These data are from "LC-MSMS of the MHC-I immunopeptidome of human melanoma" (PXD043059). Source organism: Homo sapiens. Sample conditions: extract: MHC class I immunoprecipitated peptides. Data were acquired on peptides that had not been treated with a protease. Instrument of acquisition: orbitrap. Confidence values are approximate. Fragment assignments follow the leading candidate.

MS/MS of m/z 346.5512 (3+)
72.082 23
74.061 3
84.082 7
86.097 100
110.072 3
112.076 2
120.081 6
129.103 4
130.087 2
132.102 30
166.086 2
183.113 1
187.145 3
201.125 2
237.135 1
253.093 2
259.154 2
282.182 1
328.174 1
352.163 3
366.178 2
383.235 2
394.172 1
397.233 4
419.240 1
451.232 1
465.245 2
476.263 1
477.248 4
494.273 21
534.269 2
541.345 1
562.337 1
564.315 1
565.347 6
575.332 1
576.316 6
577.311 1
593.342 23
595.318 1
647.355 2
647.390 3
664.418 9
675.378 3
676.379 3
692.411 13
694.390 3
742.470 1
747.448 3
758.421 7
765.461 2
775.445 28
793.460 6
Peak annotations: 132.102 y1, 494.273 b4, 593.342 b5, 692.411 b6, 793.460 b7, 397.233 b7++, 476.263 b4-H2O, 477.248 b4-NH3, 575.332 b5-H2O, 576.316 b5-NH3, 675.378 b6-NH3, 775.445 b7-H2O, 565.347 a5, 664.418 a6, 765.461 a7, 183.113 int(VT-H2O), 201.125 int(VT), 237.135 int(HV), 253.093 int(DH), 352.163 int(DHV), 366.178 int(LDH), 451.232 int(DHVV), 465.245 int(LDHV), 72.082 imm(V), 74.061 imm(T), 84.082 imm(K-NH3), 86.097 imm(L/I), 110.072 imm(H)
Candidate: KLDHVVTII
Confidence: 85%
Competing matches: KHLDVVTLL - 15%
Mods: none
Molecular formula: C48H84N12O13
Mass error: +3.5 ppm
Intensity explained: 84%
Bond coverage: 5 of 8
Source protein: Protein arginine N-methyltransferase 1 (PRMT1, Q99873)
Protein positions: 134-142
Organism: Homo sapiens
Precursor neutral mass: 1036.632 Da
Order taken from the database: K1-H4